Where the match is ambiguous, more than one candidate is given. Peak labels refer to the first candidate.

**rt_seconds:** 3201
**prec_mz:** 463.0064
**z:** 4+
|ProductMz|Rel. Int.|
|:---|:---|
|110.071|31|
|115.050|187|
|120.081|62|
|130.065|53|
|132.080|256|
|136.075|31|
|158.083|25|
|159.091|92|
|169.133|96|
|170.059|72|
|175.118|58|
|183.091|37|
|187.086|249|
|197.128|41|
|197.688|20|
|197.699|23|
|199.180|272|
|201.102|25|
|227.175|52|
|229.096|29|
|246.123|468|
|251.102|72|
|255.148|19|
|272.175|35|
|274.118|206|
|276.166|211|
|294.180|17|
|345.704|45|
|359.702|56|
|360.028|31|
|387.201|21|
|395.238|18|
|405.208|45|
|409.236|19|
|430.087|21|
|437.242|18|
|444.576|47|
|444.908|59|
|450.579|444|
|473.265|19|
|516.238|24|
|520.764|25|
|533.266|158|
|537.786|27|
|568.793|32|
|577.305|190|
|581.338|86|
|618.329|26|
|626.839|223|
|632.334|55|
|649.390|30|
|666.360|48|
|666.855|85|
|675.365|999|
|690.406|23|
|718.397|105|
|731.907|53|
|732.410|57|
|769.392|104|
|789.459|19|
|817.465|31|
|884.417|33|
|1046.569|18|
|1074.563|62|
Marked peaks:
| m/z | ion |
|---|---|
| 675.365 | y11++ |
| 246.123 | a2+ |
| 450.579 | y11+++ |
| 199.180 | int. LL-CO |
| 626.839 | y10++ |
| 276.166 | y2+ |
| 274.118 | b2+ |
| 577.305 | y9++ |
| 533.266 | y4+ |
| 718.397 | int. PVIRDH |
| 769.392 | y6+ |
| 169.133 | int. PV-CO |
| 159.091 | immonium W |
| 581.338 | int. PVIRD |
| 666.855 | y11-NH3++ |
| 175.118 | y1+ |
| 732.410 | y12++ iso1 |
| 632.334 | y5+ |
| 731.907 | y12++ |
| 227.175 | int. LL |
| 666.360 | y11-H2O++ |
| 405.208 | y3+ |
| 197.128 | int. PV |
| 884.417 | y7+ |
| 568.793 | y9-NH3++ |
| 110.071 | immonium H |
| 618.329 | y10-NH3++ |
| 520.764 | y8++ |
| 516.238 | y4-NH3+ |
| 387.201 | b3+ |
Top candidate: SWLLPVIRDHVQETR - secure
Molecular formula: C83H133N25O23
Precursor mass error: -2.2 ppm
Intensity explained: 71%
Bond coverage: 13 of 14
Protein match: RRP12-like protein (RRP12, Q5JTH9)
Residues: 567-581
Precursor neutral mass: 1847.996 Da

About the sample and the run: Biological source: Homo sapiens. Cleaved with trypsin. Fragmentation: HCD.